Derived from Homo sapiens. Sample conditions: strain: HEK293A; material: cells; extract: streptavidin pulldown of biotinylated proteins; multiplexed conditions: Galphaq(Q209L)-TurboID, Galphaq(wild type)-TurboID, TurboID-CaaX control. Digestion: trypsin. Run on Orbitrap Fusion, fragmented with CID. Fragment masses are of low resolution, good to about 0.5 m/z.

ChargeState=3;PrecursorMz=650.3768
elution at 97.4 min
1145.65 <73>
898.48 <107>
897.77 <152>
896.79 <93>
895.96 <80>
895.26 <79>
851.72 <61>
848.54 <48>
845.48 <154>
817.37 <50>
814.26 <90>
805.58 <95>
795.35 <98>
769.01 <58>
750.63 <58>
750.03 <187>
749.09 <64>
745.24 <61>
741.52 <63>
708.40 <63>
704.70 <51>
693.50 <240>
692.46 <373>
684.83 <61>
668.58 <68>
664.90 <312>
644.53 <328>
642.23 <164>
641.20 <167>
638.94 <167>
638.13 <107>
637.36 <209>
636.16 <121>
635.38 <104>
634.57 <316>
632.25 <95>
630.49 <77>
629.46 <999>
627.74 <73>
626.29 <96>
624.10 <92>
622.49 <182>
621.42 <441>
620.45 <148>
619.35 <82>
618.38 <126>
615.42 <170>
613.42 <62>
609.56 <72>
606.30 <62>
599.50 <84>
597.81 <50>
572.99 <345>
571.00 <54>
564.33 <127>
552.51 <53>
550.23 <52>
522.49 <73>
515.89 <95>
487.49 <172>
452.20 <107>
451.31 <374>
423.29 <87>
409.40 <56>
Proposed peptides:
  [+304.2071]-AFQGHGAGNLAGLK[+304.2071] (high, 99%)
Molecular formula: C75[13C]14H143N21[15N]4O23
Error: -2.8 ppm
Share of listed intensity explained: 51%
Cleavages seen: 9 of 13
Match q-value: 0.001
From protein: Amino acid transporter heavy chain SLC3A2 (SLC3A2, P08195)
Protein positions: 232-245
Protein's organism: Homo sapiens
Observed mass: 1948.109 Da
Residues whose order the peaks leave open: A1-G4, G6-A7
Assigned peaks:
1145.65 <73> [?]
898.48 <107> [?]
897.77 <152> [?]
896.79 <93> [?]
895.96 <80> [?]
895.26 <79> [?]
851.72 <61> [?]
848.54 <48> [?]
845.48 <154> [b5]
817.37 <50> [?]
814.26 <90> [?]
805.58 <95> [y5]
795.35 <98> [?]
769.01 <58> [?]
750.63 <58> [?]
750.03 <187> [b13 2+]
749.09 <64> [?]
745.24 <61> [?]
741.52 <63> [?]
708.40 <63> [b4]
704.70 <51> [?]
693.50 <240> [?]
692.46 <373> [y4]
684.83 <61> [?]
668.58 <68> [?]
664.90 <312> [b11 2+]
644.53 <328> [parent-H2O 3+]
642.23 <164> [?]
641.20 <167> [?]
638.94 <167> [?]
638.13 <107> [?]
637.36 <209> [?]
636.16 <121> [?]
635.38 <104> [?]
634.57 <316> [?]
632.25 <95> [?]
630.49 <77> [?]
629.46 <999> [b10 2+]
627.74 <73> [?]
626.29 <96> [?]
624.10 <92> [?]
622.49 <182> [y3 isotope]
621.42 <441> [y3]
620.45 <148> [b10-H2O 2+]
619.35 <82> [?]
618.38 <126> [?]
615.42 <170> [?]
613.42 <62> [?]
609.56 <72> [?]
606.30 <62> [?]
599.50 <84> [?]
597.81 <50> [?]
572.99 <345> [b9 2+]
571.00 <54> [?]
564.33 <127> [y2]
552.51 <53> [?]
550.23 <52> [?]
522.49 <73> [?]
515.89 <95> [b8 2+]
487.49 <172> [b7 2+]
452.20 <107> [y1 isotope]
451.31 <374> [y1]
423.29 <87> [b5 2+]
409.40 <56> [?]